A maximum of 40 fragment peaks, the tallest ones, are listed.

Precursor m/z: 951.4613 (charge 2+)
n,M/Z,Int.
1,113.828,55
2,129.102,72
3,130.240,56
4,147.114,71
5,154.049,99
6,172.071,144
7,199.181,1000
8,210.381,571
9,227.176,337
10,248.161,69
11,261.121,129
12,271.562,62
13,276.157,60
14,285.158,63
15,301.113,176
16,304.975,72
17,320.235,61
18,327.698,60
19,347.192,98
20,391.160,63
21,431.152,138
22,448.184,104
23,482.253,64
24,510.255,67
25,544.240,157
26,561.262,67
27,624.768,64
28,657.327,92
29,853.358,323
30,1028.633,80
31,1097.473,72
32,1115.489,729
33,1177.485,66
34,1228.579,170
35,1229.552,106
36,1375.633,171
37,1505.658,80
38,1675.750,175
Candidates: no reliable match
Precursor neutral mass: 1900.908 Da

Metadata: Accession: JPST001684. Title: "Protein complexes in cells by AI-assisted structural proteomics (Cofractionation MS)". The sample was obtained from Bacillus subtilis subsp. subtilis str. 168. Sample details: strain: 168. Proteolysis: trypsin. The instrument used was Q Exactive.